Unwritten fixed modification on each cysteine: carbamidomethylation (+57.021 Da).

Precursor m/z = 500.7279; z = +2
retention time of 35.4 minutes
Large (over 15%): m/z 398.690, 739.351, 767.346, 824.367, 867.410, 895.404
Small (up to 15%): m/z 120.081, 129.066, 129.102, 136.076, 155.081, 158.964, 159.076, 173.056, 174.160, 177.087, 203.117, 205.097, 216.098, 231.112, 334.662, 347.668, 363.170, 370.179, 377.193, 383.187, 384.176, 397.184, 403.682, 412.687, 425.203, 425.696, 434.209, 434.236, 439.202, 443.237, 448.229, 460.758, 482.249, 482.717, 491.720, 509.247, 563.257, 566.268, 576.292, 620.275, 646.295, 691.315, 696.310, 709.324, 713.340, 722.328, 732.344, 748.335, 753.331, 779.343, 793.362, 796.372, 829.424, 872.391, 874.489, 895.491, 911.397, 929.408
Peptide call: AGYRDGFGAS
Reliability: 99%
Share of listed intensity explained: 70%; Cleavages seen: 9 of 9; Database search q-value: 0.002; Order taken from the database: none
Marked peaks: F immonium at 120.081 | b2 at 129.066 | Y immonium at 136.076 | y2-H2O at 159.076 | internal DG at 173.056 | y2 at 177.087 | internal GF at 205.097 | y3-H2O at 216.098 | internal GYR at 377.193 | b7 2+ at 384.176 | b8-H2O 2+ at 403.682 | b8 2+ at 412.687 | b9-H2O 2+ at 439.202 | b4 at 448.229 | precursor-H2O 2+ at 491.720 | b5 at 563.257 | b6 at 620.275 | y7-H2O at 691.315 | y7 at 709.324 | a7 at 739.351 | b7 at 767.346 | a8 at 796.372 | b8 at 824.367 | a9 at 867.410 | y8 at 872.391 | b9 at 895.404 | y9-H2O at 911.397 | y9 at 929.408

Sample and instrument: The digesting enzyme was trypsin. Measured on Q Exactive HF.